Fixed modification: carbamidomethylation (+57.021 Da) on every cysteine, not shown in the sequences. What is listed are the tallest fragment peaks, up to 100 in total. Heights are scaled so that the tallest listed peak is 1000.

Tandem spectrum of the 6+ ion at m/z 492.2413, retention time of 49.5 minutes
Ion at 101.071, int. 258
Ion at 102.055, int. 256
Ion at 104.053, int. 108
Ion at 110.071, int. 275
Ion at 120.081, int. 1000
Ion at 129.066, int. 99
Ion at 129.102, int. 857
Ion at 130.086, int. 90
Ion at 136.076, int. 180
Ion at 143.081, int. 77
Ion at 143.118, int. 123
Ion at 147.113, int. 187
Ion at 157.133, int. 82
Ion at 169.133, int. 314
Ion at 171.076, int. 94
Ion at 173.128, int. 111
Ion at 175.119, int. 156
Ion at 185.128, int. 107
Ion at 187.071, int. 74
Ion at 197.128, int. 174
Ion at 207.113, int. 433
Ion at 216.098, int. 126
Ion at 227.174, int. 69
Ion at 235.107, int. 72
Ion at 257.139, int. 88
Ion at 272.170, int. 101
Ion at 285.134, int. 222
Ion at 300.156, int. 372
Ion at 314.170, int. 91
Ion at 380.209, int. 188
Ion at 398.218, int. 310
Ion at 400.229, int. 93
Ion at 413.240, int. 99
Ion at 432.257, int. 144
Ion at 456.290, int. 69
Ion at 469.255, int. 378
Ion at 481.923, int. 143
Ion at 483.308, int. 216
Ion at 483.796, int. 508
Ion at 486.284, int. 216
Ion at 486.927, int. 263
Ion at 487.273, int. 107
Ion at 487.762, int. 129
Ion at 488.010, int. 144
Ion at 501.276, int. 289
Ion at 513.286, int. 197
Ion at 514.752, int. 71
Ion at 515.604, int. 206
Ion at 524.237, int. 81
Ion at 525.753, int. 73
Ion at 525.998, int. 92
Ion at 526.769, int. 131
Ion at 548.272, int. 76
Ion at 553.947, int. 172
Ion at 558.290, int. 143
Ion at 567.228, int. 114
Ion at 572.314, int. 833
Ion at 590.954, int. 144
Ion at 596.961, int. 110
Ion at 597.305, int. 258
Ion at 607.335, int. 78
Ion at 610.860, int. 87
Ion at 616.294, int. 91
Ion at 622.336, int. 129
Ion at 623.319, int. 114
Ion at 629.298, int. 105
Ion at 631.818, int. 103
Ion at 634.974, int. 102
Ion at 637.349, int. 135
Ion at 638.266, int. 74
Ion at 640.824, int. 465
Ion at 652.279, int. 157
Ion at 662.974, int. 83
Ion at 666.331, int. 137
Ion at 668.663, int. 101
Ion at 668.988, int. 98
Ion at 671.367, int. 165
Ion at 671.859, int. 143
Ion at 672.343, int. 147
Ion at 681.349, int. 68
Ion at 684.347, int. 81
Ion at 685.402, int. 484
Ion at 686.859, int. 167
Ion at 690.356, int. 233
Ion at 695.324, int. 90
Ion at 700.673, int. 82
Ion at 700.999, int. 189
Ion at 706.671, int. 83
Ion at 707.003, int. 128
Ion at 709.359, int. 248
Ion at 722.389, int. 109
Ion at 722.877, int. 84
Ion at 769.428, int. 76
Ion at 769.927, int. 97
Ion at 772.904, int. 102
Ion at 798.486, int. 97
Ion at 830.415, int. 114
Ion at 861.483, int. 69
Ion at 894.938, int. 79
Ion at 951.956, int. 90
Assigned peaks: 147.113 y1 +K | 432.257 y3 +ER | 558.290 y9 2+ | 622.336 y10 2+ +K | 686.859 y11 2+ +E | 722.389 y12 2+ +A | 481.923 y12 3+ | 772.904 y13 2+ +T | 515.604 y13 3+ | 830.415 y14 2+ +D | 553.947 y14 3+ | 894.938 y15 2+ +E | 596.961 y15 3+ | 951.956 y16 2+ +N | 634.974 y16 3+ | 668.663 y17 3+ +T | 706.671 y18 3+ +N | 285.134 b2 +HF | 398.218 b3 +L | 469.255 b4 +A | 597.305 b5 +Q | 684.347 b6 +S | 129.102 y1-H2O | 130.086 y1-NH3 | 380.209 b3-H2O | 666.331 b6-H2O | 514.752 b9-H2O 2+ | 257.139 a2 | 101.071 imm. Q | 102.055 imm. E | 110.071 imm. H | 120.081 imm. F | 707.003 y18 3+ isotope
Sequence: HFLAQSFNTNEDTAEKLRSPDDERK
Est. probability: 99%
Other possibilities: none found
Chemical formula: C125H194N38O45; Calculated mass: 2947.4060 Da; Backbone bonds with an ion: 17 of 24; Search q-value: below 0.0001; Observed mass: 2947.404 Da

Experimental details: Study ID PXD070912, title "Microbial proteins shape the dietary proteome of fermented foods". Conditions of this sample: material: tempeh; extract: SDS lysate, S-Trap tryptic peptides. Protease: trypsin. The mass spectrometer used was Orbitrap Exploris 480, with HCD as the fragmentation method.